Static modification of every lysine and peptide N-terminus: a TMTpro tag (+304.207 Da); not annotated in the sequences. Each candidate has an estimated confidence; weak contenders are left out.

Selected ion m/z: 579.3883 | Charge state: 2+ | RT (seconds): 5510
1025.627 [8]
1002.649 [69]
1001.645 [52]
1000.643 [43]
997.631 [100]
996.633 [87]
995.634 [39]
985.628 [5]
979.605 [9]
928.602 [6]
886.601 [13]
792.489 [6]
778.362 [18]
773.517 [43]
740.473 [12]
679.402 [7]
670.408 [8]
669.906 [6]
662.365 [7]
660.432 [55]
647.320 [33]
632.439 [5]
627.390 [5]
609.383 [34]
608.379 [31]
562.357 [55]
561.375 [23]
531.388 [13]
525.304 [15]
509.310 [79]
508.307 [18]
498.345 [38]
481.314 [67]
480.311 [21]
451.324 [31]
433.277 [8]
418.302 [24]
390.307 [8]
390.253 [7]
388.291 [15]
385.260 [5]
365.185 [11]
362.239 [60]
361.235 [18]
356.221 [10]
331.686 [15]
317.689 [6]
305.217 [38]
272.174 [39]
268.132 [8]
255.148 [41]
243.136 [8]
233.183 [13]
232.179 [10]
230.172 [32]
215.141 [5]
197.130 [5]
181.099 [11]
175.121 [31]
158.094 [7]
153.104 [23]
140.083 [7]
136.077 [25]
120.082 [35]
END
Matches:
1) ILELIPR	medium
2) LLELLPR	very low
Observed mass: 1156.762 Da
Annotated peaks, taking the likeliest candidate: y1-NH3 158.094, y1 175.121, y2-NH3 255.148, y2 272.174, intact tag 305.217, LEL internal 356.221, y3 385.260, a1 390.307, b1 418.302, y4-NH3 481.314, y4 498.345, b2 531.388, y5-H2O 609.383, y5 627.390, a3 632.439, b3 660.432, y6 740.473, b4 773.517, b5 886.601

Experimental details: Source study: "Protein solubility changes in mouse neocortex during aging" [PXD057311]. Sample source (organism): Mus musculus. Experimental condition: run type: fraction series; material: neocortex; fraction: basic pH fraction 30. Peptides were produced with trypsin as the protease. Fragmentation was carried out by HCD, with Orbitrap Exploris 480 as the instrument.